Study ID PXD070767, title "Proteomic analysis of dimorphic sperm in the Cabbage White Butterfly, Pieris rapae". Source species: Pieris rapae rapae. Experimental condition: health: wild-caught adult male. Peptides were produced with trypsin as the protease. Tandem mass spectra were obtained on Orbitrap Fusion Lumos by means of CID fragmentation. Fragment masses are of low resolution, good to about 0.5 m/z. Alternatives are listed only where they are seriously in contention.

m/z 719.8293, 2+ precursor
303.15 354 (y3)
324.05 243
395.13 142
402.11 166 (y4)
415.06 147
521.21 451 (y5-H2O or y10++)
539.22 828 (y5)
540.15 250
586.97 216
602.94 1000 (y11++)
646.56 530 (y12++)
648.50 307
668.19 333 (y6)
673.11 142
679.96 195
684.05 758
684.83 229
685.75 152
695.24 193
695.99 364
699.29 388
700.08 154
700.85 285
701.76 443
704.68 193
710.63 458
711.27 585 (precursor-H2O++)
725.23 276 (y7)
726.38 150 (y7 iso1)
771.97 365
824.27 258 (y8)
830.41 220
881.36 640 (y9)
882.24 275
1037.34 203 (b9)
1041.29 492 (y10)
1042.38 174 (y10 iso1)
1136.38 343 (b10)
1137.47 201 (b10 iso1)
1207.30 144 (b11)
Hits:
* FSYC[+57.0215]GVGEHVAGR	99%
Elemental formula: C62H91N19O19S
Precursor mass error: -1.3 ppm
Explained intensity: 54%
Bonds covered: 11 of 12
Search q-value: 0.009
Termini: one end was not made by the enzyme
Stretches of unproven order: G12-R13